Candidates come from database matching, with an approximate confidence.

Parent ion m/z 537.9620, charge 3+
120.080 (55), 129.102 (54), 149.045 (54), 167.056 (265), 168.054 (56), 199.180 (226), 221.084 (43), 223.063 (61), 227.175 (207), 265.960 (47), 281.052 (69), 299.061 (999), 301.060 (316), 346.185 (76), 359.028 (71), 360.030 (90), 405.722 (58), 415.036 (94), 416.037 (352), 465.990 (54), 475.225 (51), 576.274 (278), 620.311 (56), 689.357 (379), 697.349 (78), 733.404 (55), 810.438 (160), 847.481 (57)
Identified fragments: [(346.185, "y3 +NGR"), (475.225, "y4 +E"), (576.274, "y5 +T"), (689.357, "y6 +L"), (697.349, "b6"), (810.438, "b7 +L"), (405.722, "b7++")]
Potential peptides:
  DIKPENLLLTENGR: 90%
Modifications: none; Monoisotopic mass: 1610.8628 Da; Mass error: +0.9 ppm; Backbone bonds with an ion: 6 of 13; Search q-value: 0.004; Precursor neutral mass: 1610.864 Da; Order taken from the database: D1-N6, N12-R14

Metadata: The proteins packaged in purified particles of medusavirus, a large DNA virus from hot spring water that infects Acanthamoeba, were identified. A single shotgun proteomics run of the purified virions was acquired. The sample: organism: Medusavirus; material: purified virus particles; extract: whole virion proteins, tryptic digest; genome: AP018495. The digestion used trypsin. Data were collected on Q Exactive Plus.